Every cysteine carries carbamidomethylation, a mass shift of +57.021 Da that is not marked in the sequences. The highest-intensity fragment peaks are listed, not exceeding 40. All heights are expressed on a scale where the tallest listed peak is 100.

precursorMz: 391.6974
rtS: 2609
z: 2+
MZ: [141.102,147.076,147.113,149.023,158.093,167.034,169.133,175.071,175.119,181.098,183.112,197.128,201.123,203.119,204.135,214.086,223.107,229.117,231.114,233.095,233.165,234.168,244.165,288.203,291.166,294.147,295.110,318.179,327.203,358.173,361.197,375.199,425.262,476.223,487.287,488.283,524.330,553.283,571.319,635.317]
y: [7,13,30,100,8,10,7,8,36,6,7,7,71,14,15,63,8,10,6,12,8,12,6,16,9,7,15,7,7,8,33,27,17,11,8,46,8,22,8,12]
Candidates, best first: {"FM[Oxidation]IGNGK": "99%"}
Mods: oxidation on M2
Elemental formula: C34H55N9O10S
Monoisotopic mass: 781.3793 Da
Explained intensity: 24%
Backbone bonds with an ion: 6 of 6
Protein match: Sterol-4-alpha-carboxylate 3-dehydrogenase, decarboxylating (Nsdhl, Q5PPL3)
Position in protein: 215-221
Measured neutral mass: 781.380 Da
Order not fixed by the main ion series: none
Assignments: y1 at 147.11 | y2 at 204.14 | b2-CH4SO at 231.11 | b2 at 295.11 | y3 at 318.18 | y4-NH3 at 358.17 | y4 at 375.20 | y5 at 488.28 | y6-CH4SO at 571.32 | y6 at 635.32

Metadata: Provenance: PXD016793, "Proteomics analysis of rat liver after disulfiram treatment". Biological source: Rattus norvegicus. The study asks how long-term dietary disulfiram changes the liver proteome in relation to its anti-obesity effects. Male Sprague-Dawley rats were fed standard diet alone or supplemented with a low or high dose of disulfiram for 12 weeks (8 per group). Livers were analysed by label-free proteomics. Recorded for this sample: strain: Sprague-Dawley; material: liver; treatment: disulfiram; dose: 100 mg/kg body weight; medium: standard diet; time: 12 weeks. Digestion: trypsin. Spectra from Q Exactive, fragmentation method HCD.